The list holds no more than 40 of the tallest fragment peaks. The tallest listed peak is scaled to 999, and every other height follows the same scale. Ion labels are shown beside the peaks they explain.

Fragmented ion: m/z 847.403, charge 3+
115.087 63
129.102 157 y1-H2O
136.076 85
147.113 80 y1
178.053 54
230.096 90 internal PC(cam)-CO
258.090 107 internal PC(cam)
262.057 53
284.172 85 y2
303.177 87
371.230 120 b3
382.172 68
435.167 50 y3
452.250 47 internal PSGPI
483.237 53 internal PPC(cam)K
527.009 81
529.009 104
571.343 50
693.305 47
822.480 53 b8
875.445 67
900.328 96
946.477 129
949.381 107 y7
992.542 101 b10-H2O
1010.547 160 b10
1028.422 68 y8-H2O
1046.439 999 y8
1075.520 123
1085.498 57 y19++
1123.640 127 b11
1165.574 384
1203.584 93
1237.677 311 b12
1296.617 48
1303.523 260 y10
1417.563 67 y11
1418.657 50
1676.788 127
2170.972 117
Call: KLEPSGPISTINPC(cam)PPC(cam)KEC(triox)HK - 40%

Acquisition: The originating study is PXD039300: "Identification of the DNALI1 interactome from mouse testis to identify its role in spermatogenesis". Sample: Mus musculus. Recorded for this sample: material: testis; genotype: wild type; treatment: anti-DNALI1 immunoprecipitation; extract: anti-DNALI1 immunoprecipitate; method: Orbitrap Fusion HCD DDA. The digest was prepared with trypsin. Fragments with a clear isotope pattern were recalculated as singly charged ions.